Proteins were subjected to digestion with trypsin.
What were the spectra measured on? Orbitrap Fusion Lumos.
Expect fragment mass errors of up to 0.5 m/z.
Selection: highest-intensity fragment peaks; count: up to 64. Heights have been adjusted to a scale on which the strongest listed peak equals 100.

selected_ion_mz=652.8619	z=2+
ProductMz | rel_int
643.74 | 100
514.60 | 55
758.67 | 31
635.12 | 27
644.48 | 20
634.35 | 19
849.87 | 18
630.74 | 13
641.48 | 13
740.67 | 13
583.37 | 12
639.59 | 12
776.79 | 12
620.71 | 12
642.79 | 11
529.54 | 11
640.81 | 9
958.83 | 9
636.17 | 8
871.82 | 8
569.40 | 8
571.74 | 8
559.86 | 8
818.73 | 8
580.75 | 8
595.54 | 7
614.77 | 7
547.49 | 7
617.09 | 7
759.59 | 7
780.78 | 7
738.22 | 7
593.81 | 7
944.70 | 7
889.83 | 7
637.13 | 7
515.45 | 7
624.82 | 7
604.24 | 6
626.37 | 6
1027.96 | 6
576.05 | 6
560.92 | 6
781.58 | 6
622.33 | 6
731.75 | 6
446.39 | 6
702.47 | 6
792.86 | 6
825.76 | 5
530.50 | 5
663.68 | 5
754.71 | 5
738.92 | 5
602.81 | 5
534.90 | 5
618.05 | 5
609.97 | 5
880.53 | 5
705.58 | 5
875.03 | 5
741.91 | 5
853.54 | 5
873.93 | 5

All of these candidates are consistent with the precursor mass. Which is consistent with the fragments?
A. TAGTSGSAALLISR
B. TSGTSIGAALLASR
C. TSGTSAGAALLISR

B, i.e. TSGTSIGAALLASR. A count of matched b and y ions gives 1 for A, 9 for B and 4 for C.

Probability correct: 99%
Peaks accounted for:
m/z 643.74: precursor-H2O++
m/z 758.67: y8
m/z 630.74: y6
m/z 740.67: y8-H2O
m/z 529.54: b6-H2O
m/z 958.83: y10
m/z 871.82: y9
m/z 547.49: b6
m/z 759.59: y8 M+1
m/z 446.39: y4
m/z 530.50: b6-H2O M+1